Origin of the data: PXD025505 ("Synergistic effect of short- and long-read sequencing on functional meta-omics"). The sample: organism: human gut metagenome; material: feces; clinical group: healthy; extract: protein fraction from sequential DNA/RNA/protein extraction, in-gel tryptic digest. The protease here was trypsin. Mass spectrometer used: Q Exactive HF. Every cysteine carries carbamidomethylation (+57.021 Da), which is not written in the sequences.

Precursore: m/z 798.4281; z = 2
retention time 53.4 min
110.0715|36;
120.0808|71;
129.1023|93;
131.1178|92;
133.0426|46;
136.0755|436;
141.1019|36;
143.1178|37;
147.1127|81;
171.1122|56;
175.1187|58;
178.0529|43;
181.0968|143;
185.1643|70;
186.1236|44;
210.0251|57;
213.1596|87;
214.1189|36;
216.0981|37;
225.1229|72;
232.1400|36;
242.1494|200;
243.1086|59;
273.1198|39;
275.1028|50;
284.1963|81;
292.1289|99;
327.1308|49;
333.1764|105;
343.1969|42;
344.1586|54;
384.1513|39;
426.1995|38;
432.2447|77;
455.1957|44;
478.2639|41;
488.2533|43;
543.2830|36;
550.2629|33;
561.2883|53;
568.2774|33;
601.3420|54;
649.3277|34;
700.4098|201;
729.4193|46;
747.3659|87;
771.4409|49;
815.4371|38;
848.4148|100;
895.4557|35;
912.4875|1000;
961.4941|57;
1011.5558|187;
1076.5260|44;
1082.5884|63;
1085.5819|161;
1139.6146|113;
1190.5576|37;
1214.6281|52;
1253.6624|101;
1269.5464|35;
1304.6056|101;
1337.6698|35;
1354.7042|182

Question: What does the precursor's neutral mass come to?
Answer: 1594.842 Da; that is (m/z − 1.00728) times 2.

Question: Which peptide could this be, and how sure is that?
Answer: LQTNGAVPDVLQQGR
Certainty: secure

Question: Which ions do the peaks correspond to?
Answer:
internal AV-CO 143.1178
internal AV 171.1122
y1 175.1187
internal VL-CO 185.1643
internal VL 213.1596
internal TN 216.0981
b2-NH3 225.1229
y2 232.1400
b2 242.1494
internal NGA 243.1086
internal TNG 273.1198
b3 343.1969
internal QTN 344.1586
y4 488.2533
b6-NH3 568.2774
y5 601.3420
y6 700.4098
y7 815.4371
y8-NH3 895.4557
y8 912.4875
y9 1011.5558
y10 1082.5884
y11 1139.6146
y12 1253.6624
y13-NH3 1337.6698
y13 1354.7042

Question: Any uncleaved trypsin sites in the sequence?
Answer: Zero missed sites.

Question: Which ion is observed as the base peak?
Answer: That's y8 at m/z 912.4875, in other words the last 8 residues (PDVLQQGR), charge 1+.

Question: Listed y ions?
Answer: y1, y2, y4, y5, y6, y7, y8, y9, y10, y11, y12 and y13.